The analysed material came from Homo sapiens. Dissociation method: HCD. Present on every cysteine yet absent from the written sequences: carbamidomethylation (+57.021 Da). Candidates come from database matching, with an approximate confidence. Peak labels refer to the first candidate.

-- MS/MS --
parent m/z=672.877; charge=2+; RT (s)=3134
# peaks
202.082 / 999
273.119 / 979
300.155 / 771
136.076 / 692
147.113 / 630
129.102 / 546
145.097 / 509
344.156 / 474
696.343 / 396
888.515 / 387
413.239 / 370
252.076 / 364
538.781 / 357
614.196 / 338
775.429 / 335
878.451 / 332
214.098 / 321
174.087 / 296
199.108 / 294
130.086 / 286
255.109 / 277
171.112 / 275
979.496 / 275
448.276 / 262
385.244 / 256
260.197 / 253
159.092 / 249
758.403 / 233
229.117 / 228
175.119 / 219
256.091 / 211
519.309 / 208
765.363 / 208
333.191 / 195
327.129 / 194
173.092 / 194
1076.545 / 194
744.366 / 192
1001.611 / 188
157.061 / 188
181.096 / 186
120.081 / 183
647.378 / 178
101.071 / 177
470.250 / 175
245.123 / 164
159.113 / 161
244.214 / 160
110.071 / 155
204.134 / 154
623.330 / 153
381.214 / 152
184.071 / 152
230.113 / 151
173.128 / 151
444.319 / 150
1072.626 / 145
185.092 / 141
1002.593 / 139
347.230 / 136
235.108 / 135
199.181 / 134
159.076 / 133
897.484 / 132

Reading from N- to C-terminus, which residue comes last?
Lysine [K].

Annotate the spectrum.
147.113 (y1); 347.230 (y3); 448.276 (y4); 519.309 (y5); 647.378 (y6); 775.429 (y7); 888.515 (y8); 1072.626 (y10); 202.082 (b2); 273.119 (b3); 344.156 (b4); 897.484 (b9); 129.102 (y1-H2O); 130.086 (y1-NH3); 758.403 (y7-NH3); 184.071 (b2-H2O); 255.109 (b3-H2O); 256.091 (b3-NH3); 327.129 (b4-NH3); 174.087 (a2); 245.123 (a3); 230.113 (internal SAA); 101.071 (immonium Q)

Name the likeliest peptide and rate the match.
* NSAALIQQATTVK - confident

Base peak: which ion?
That's b2 at m/z 202.082, in other words the first 2 residues (NS), charge 1+.